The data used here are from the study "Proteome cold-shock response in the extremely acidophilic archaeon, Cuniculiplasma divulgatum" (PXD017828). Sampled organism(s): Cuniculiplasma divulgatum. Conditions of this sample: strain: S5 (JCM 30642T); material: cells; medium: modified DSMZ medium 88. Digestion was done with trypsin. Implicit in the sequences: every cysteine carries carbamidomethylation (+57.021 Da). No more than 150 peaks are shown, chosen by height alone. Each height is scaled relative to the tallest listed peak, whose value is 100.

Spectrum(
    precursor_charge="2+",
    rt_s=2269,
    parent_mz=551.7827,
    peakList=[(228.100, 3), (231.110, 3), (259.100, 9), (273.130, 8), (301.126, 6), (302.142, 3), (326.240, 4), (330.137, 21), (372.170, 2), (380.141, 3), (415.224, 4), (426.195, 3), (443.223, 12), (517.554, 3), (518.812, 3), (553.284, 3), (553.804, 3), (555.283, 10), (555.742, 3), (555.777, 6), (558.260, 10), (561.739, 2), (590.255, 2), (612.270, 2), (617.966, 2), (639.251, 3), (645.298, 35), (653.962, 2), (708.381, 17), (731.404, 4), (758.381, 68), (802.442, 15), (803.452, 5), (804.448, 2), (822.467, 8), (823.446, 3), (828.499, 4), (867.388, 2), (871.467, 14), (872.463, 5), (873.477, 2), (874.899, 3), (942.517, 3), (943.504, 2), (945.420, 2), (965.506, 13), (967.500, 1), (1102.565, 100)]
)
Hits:
* HYAAGTLVDR (very likely)
PTMs: none | Monoisotopic mass: 1101.5567 Da | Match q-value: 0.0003 | Species: Cuniculiplasma divulgatum | Measured neutral mass: 1101.551 Da | Stretches of unproven order: A4-R10
Fragment annotation: 731.404 -> y7 | 802.442 -> y8 +A | 965.506 -> y9 +Y | 301.126 -> b2 +HY | 372.170 -> b3 +A | 1102.565 -> parent | 803.452 -> y8 M+1